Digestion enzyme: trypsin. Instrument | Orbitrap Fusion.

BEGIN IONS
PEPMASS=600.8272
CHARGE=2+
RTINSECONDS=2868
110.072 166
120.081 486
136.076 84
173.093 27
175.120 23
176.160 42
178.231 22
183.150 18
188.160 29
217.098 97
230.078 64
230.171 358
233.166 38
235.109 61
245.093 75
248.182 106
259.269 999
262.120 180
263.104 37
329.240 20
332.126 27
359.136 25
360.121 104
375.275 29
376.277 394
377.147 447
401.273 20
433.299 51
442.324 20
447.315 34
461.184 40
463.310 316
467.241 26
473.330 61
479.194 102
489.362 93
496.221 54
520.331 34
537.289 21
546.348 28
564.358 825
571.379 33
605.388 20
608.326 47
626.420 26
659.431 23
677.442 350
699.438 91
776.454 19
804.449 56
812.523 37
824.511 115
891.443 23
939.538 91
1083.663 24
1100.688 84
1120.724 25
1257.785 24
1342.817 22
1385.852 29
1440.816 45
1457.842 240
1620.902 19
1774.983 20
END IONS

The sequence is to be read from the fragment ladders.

Precursor neutral mass is 1199.640 Da (m/z 600.8272, charge state 2+).

y fragments, read from the C-terminus, starting with one water and one proton (19.018):
y1 376.277: +357.259 = K(+229.16)
y2 463.310: +87.033 = S
y3 564.358: +101.048 = T
y4 677.442: +113.084 = L/I
y5 824.511: +147.069 = F
y6 939.538: +115.027 = D
From the last y ion to the intact peptide (MH+): 261.11 = a gap, perhaps F + N

From a start of one proton (1.007), the b ions read from the N-terminal end:
b2 262.120: +261.113 = a gap, perhaps F + N
b3 377.147: +115.027 = D

From these steps alone: [gap 261.113]DFLTSK[TMT6plex]. Leu and Ile weigh the same, so both are written L.

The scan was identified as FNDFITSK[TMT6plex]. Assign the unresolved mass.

- FN: calculated 261.111, observed 261.113
Whole peptide: calculated 1199.639 Da, measured 1199.640.

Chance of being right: 99%
Ion assignments: 376.277 = y1, 463.310 = y2, 564.358 = y3, 677.442 = y4, 824.511 = y5, 939.538 = y6, 262.120 = b2, 377.147 = b3, 546.348 = y3-H2O, 659.431 = y4-H2O, 245.093 = b2-NH3, 359.136 = b3-H2O, 360.121 = b3-NH3, 230.078 = internal ND, 235.109 = internal DF-CO, 263.104 = internal DF, 120.081 = imm. F, 230.171 = tag ion